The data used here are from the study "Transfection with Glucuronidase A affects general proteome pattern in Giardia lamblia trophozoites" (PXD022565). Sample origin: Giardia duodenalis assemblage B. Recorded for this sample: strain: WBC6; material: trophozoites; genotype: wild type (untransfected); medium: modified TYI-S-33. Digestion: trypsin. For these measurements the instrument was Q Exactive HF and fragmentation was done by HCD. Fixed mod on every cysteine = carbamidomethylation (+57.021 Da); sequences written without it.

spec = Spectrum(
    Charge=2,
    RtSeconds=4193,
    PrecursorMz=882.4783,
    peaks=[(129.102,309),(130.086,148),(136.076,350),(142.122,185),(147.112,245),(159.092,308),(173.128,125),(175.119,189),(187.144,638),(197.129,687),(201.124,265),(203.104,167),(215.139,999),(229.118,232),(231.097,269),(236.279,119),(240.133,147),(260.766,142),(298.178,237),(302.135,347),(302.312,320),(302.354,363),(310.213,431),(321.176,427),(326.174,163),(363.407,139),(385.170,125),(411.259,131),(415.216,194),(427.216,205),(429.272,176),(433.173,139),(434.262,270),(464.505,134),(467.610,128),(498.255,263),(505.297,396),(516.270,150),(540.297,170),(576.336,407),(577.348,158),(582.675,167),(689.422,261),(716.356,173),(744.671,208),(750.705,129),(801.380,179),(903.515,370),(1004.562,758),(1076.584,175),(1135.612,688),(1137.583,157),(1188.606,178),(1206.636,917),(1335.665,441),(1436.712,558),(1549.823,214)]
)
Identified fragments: 129.102 -> y1-18, 130.086 -> y1-17, 147.112 -> y1, 173.128 -> LS-28 internal, 187.144 -> a2, 197.129 -> b2-18, 201.124 -> LS internal, 203.104 -> TE-28 internal, 215.139 -> b2, 231.097 -> TE internal, 302.135 -> TEA internal, 310.213 -> b3-18, 321.176 -> y3, 411.259 -> b4-18, 415.216 -> LTEA internal, 429.272 -> b4, 433.173 -> TEAM internal, 434.262 -> y4, 505.297 -> y5, 540.297 -> b5-18, 576.336 -> y6, 689.422 -> y7, 903.515 -> y9, 1004.562 -> y10, 1135.612 -> y11, 1188.606 -> b11, 1206.636 -> y12, 1335.665 -> y13, 1436.712 -> y14, 1549.823 -> y15
Interpretation: ITLTEAMTDVLAALSSK (0.99)
Formula: C76H134N18O27S | Calculated monoisotopic mass: 1762.9387 Da | Precursor error: +1.9 ppm | Bond coverage: 13 of 16